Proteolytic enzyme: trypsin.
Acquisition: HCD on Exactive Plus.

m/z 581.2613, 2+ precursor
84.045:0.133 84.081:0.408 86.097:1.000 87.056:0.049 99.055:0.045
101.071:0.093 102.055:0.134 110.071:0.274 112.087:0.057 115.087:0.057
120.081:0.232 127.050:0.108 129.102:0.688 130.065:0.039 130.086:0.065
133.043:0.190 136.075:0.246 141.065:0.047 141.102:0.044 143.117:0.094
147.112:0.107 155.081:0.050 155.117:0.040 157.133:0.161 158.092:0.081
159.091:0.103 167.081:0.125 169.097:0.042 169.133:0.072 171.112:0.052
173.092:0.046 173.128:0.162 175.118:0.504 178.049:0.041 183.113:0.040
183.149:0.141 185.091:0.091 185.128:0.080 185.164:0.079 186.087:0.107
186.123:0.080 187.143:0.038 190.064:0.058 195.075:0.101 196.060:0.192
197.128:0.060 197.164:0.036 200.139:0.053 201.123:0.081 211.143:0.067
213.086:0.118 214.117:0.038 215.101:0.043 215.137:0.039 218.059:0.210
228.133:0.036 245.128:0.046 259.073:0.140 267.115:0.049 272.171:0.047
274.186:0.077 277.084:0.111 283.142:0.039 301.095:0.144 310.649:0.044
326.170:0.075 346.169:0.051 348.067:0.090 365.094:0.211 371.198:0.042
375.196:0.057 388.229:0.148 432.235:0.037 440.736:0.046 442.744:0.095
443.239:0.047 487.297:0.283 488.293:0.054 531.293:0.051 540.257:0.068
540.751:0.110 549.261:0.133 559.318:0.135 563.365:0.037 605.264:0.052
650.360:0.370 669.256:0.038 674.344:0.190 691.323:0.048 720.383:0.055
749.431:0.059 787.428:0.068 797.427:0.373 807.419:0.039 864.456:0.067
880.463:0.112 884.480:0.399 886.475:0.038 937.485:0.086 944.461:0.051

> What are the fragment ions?
175.118 → y1 +R
274.186 → y2 +V
388.229 → y3 +N
487.297 → y4 +V
650.360 → y5 +Y
797.427 → y6 +F
944.461 → y7 +M[Oxidation]
218.059 → b2 +C[Carbamidomethyl]G
365.094 → b3 +M[Oxidation]
158.092 → y1-NH3
880.463 → y7-CH4SO
937.485 → y8-CH4SO
301.095 → b3-CH4SO
133.043 → a1
190.064 → a2
549.261 → prec-CH4SO²⁺
87.056 → immonium N
112.087 → immonium R-NH3
120.081 → immonium F
136.075 → immonium Y

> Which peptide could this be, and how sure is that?
1. C[Carbamidomethyl]GM[Oxidation]FYVNVR: 0.99

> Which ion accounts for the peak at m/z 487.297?
The signal at m/z 487.297 is annotated y4: the last 4 residues (VNVR), charge 1+.

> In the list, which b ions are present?
b2 and b3.